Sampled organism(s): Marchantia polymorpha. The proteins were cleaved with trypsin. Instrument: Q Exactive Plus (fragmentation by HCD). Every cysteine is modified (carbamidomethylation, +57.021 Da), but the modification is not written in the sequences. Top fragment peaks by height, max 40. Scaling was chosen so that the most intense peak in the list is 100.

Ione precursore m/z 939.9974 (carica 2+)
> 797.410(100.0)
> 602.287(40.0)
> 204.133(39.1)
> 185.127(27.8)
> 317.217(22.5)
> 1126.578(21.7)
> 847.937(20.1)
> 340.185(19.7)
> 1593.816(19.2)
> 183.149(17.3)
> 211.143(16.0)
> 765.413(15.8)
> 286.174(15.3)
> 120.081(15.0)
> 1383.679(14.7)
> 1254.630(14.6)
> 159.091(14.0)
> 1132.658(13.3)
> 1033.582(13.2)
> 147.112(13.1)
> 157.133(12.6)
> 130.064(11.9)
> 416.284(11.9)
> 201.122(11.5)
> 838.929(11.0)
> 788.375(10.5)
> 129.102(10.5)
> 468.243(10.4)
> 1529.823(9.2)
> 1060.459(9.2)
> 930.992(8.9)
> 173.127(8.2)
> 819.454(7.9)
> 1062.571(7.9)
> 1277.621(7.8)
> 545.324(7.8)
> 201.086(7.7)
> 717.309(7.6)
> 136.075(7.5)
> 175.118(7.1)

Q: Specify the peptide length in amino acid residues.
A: Length: 17 residues.

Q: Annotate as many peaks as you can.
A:
  129.102 y1-H2O
  136.075 imm Y
  147.112 y1
  157.133 a2
  183.149 int. PL-CO
  185.127 b2
  204.133 y2
  211.143 int. PL
  286.174 b3
  317.217 y3
  340.185 int. PLE
  416.284 y4
  468.243 int. PLEQ
  545.324 y5
  765.413 y14-CH4SO(2+)
  797.410 y14(2+)
  838.929 y15-H2O(2+)
  847.937 y15(2+)
  930.992 precursor-H2O(2+)
  1126.578 y10
  1254.630 y11
  1383.679 y12
  1529.823 y14-CH4SO
  1593.816 y14

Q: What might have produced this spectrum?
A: {"ALTPLEQGTM(ox)LYEVIGK": "99%"}